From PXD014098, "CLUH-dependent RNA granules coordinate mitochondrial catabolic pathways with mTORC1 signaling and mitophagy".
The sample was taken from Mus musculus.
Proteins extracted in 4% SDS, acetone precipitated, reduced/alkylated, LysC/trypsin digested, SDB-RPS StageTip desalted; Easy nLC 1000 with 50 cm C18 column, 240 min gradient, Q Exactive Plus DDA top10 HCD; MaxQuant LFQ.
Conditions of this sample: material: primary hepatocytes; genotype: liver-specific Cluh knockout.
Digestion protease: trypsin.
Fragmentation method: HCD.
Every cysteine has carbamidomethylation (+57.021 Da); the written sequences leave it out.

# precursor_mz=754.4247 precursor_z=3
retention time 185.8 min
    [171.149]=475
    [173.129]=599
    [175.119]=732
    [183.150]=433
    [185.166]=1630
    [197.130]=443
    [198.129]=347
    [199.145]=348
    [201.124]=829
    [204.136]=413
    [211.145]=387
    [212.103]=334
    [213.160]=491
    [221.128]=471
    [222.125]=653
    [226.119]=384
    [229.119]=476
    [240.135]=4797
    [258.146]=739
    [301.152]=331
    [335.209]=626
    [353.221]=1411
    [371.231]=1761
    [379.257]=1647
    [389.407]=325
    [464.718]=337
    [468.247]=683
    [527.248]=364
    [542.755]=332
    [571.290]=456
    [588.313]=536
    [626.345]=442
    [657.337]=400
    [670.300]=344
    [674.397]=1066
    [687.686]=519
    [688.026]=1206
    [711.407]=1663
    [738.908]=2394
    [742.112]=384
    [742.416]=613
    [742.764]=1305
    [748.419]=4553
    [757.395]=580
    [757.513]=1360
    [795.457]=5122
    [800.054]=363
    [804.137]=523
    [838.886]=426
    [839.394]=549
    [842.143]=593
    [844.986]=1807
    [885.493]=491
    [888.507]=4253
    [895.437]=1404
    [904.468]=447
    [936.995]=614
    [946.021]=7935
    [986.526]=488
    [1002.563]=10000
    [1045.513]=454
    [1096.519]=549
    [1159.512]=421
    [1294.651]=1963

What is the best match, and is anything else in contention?
* EKLDSVIEFSIQDSLLIRR (prob. 99%)

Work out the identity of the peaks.
175.119 → y1
757.513 → y6
379.257 → y6²⁺
674.397 → y11²⁺
738.908 → y12²⁺
795.457 → y13²⁺
844.986 → y14²⁺
888.507 → y15²⁺
946.021 → y16²⁺
1002.563 → y17²⁺
711.407 → y18³⁺
258.146 → b2
371.231 → b3
240.135 → b2-H2O
353.221 → b3-H2O
468.247 → b4-H2O
748.419 → p-H2O³⁺
173.129 → int(SI-CO)
185.166 → int(VI-CO)
201.124 → int(SI)
213.160 → int(VI)
229.119 → int(LD)